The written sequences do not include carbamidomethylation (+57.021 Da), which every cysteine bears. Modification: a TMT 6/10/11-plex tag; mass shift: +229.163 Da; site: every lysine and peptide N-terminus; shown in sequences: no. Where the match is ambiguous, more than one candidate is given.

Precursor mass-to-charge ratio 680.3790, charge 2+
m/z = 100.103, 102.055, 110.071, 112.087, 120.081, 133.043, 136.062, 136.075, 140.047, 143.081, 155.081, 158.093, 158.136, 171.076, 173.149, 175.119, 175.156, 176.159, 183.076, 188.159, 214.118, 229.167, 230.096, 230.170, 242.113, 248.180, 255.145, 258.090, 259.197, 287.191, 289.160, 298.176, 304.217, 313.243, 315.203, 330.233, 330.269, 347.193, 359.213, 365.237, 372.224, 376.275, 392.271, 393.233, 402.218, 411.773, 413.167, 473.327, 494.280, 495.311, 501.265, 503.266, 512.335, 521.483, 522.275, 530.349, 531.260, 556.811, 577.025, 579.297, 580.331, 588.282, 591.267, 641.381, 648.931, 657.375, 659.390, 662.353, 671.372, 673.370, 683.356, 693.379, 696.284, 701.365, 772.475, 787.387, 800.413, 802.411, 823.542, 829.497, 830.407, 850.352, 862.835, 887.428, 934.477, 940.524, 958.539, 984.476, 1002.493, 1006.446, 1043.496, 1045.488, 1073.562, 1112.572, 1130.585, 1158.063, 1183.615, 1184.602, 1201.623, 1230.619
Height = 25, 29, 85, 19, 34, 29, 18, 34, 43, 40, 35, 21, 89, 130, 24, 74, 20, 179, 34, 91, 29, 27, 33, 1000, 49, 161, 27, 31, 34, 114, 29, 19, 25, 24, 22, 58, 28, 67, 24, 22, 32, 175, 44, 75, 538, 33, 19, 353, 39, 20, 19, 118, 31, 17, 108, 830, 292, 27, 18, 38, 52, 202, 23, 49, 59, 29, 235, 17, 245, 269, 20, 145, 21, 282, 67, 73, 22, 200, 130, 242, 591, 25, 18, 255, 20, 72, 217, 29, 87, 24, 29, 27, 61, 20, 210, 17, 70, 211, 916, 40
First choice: GDQ[Deamidated]GLEGPK
Confidence in the match: 0.99
PTMs: deamidation on Q3; Precursor mass error: -1.0 ppm; Intensity explained: 60%; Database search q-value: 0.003; Order not fixed by the main ion series: none
What each peak is:
- y1, 376.275
- y2, 473.327
- y3, 530.349
- y4, 659.390
- y5, 772.475
- y6, 829.497
- y7, 958.539
- y8, 1073.562
- b1, 287.191
- b2, 402.218
- b3, 531.260
- b4, 588.282
- b5, 701.365
- b6, 830.407
- b7, 887.428
- b8, 984.476
- y3-H2O, 512.335
- y4-H2O, 641.381
- y7-H2O, 940.524
- b5-H2O, 683.356
- a1, 259.197
- a3, 503.266
- a5, 673.370
- a6, 802.411
- parent-H2O²⁺, 671.372
- internal-GP, 155.081
- imm. E, 102.055
- intact tag, 230.170

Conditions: The sample comes from Nematostella vectensis. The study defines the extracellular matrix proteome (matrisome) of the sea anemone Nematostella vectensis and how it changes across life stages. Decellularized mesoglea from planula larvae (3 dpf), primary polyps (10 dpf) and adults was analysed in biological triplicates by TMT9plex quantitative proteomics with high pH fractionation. Experimental condition: material: decellularized mesoglea (extracellular matrix). The protease here was trypsin. The peptides were measured on Q Exactive.